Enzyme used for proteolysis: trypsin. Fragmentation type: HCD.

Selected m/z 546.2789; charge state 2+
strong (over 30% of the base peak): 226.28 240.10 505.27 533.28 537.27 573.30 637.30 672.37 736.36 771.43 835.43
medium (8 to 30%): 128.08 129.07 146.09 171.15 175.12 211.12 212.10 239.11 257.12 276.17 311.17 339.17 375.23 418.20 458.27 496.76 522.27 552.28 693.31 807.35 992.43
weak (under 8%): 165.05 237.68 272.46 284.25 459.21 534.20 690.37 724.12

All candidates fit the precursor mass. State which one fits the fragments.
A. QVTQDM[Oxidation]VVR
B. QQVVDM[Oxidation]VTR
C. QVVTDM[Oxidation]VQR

QQVVDM[Oxidation]VTR, labeled B.

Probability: 99%
Fragment matches: 175.12 = y1+, 239.11 = b2-H2O+, 240.10 = b2-NH3+, 257.12 = b2+, 276.17 = y2+, 339.17 = b3-NH3+, 375.23 = y3+, 458.27 = y4-CH4SO+, 522.27 = y4+, 537.27 = parent-H2O++, 552.28 = b5-H2O+, 573.30 = y5-CH4SO+, 637.30 = y5+, 672.37 = y6-CH4SO+, 736.36 = y6+, 771.43 = y7-CH4SO+, 835.43 = y7+